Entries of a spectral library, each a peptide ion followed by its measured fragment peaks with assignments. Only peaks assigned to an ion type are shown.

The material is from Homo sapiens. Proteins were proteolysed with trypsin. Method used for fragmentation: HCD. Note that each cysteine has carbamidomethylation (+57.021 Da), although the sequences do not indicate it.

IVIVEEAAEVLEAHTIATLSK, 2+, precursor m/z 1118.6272
129.103 109 y1-18
147.113 79 y1
185.165 304 a2
213.160 999 b2
229.119 84 internal VE
234.145 196 y2
312.229 44 internal VIV
326.244 751 b3
330.130 89 internal EEA
342.202 204 internal IVE
347.230 141 y3
358.161 88 internal VEE
397.317 82 a4
425.313 236 b4
429.199 105 internal VEEA
441.272 151 internal VIVE
448.278 214 y4
471.246 129 internal IVEE
519.314 276 y5
554.356 180 b5
632.399 111 y6
683.398 227 b6
733.445 186 y7
754.436 255 b7
825.473 217 b8
870.504 277 y8
941.544 418 y9
954.515 315 b9
1012.552 139 y19^2+
1053.586 138 b10
1070.584 431 y10
1109.613 90 p-18^2+
1183.670 669 y11
1282.740 384 y12
1393.761 44 y13-18
1411.781 349 y13
1482.817 482 y14
1553.856 354 y15
1682.888 143 y16
1811.941 161 y17
1910.996 81 y18
How sure: 99%

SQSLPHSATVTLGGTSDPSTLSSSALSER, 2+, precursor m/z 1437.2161
175.120 101 y1
216.098 73 b2
235.119 131 internal PH
285.120 69 b3-18
303.131 77 b3
391.195 90 y3
398.206 33 b4-18
593.306 22 internal PHSATV
622.332 34 a6
650.327 131 b6
662.345 38 y6
709.367 25 a7
719.352 30 b7-18
737.361 99 b7
749.383 33 y7
790.389 38 b8-18
808.396 134 b8
836.412 95 y8
891.436 34 b9-18
909.445 119 b9
949.498 23 y9
990.505 100 b10-18
1008.515 162 b10
1050.546 28 y10
1091.557 28 b11-18
1109.563 92 b11
1204.633 93 b12-18
1217.610 26 y12-17
1220.603 39 y25-18^2+
1221.107 91 y25-17^2+
1222.645 129 b12
1229.608 292 y25^2+
1234.631 999 y12
1279.665 22 b13
1336.687 22 b14
1349.666 30 y13
1428.215 124 p-18^2+
1428.710 250 p-17^2+
1537.728 25 y15
1594.749 57 y16
1621.775 34 b17-18
1639.802 254 b17
1651.784 209 y17
1764.872 37 y18
1865.915 143 y19
1964.992 33 y20
2066.045 34 y21
How sure: 99%